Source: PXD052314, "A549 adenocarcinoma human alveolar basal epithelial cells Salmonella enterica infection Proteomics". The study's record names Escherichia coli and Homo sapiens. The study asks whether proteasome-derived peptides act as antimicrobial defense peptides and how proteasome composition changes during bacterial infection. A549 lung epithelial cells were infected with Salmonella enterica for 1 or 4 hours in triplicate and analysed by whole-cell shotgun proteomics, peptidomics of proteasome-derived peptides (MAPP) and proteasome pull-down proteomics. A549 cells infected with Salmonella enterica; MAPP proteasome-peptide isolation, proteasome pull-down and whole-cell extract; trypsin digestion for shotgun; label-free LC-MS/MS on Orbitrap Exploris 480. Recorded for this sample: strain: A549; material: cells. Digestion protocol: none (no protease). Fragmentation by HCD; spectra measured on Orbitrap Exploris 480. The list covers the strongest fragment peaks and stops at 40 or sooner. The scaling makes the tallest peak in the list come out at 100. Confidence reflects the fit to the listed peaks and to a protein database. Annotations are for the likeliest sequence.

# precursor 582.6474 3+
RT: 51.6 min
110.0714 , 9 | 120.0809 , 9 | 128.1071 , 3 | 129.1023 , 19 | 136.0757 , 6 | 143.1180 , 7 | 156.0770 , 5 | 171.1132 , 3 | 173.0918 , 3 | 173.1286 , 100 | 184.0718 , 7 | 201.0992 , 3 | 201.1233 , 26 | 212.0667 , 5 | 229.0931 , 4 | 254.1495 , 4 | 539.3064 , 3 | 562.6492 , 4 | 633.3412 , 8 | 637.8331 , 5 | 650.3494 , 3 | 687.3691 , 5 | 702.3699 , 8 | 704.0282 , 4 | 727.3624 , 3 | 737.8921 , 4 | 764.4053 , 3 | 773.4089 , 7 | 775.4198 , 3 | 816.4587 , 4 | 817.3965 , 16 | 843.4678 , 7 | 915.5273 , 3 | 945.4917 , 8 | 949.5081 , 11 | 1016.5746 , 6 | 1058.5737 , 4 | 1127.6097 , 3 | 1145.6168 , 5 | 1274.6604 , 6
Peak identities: 143.1180 = internal AV-CO, 171.1132 = internal AV, 173.0918 = internal AT, 173.1286 = a2, 201.1233 = b2, 254.1495 = b3-H2O, 637.8331 = y11^2, 687.3691 = y12^2, 737.8921 = y13^2, 764.4053 = y14-H2O^2, 773.4089 = y14^2, 816.4587 = y7, 915.5273 = y8, 1016.5746 = y9, 1127.6097 = y10-H2O, 1145.6168 = y10, 1274.6604 = y11
Putative IDs:
1. SLATVEETVVRDKAVE | 0.99
Modified residues: none
Elemental formula: C74H128N20O28
Explained intensity: 56%
Cleavages seen: 8 of 15
Protein match: Serine/threonine-protein phosphatase 2A 65 kDa regulatory subunit A alpha isoform (PPP2R1A, P30153)
Organism: Homo sapiens
Observed mass: 1744.920 Da
Stretches of unproven order: S1-L2, V10-E16
Likely also present: SINNPDMRVQILKDYVRQH [z=4] - 156.0770 = y1, 539.3064 = y4, 702.3699 = y5, 817.3965 = y6, 945.4917 = y7, 1058.5737 = y8